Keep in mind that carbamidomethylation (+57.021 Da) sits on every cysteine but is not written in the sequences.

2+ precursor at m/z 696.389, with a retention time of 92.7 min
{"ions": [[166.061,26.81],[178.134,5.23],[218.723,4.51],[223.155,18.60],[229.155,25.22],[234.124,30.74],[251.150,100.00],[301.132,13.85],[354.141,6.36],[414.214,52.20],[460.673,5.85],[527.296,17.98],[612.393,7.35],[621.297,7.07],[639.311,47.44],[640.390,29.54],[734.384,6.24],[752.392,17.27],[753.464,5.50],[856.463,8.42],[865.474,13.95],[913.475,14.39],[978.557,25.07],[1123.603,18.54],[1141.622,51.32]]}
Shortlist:
* LHYLLLHTDGPL 99%
Elemental formula: C66H102N16O17
Share of listed intensity explained: 82%
Bond coverage: 6 of 11
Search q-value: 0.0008
Protein match: Sestrin-2 (SESN2, P58004)
Precursor neutral mass: 1390.763 Da
Peptide ends: one end was not made by the enzyme
Order not shown by the fragments: L1-H2, H7-G10, P11-L12
Ion assignments:
223.155	a2
229.155	y2
251.150	b2
301.132	internal HY
354.141	internal HTD
414.214	b3
527.296	b4
621.297	y6-H2O
639.311	y6
640.390	b5
734.384	y7-H2O
752.392	y7
753.464	b6
865.474	y8
978.557	y9
1123.603	y10-H2O
1141.622	y10

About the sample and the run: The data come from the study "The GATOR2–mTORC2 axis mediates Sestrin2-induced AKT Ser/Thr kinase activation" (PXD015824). The sample comes from Homo sapiens. Sample conditions: strain: HepG2; material: cell lysate; extract: anti-Flag pull-down; time: 24 h after adenovirus. The digesting enzyme was trypsin. Instrument: Orbitrap Fusion; fragmentation: HCD.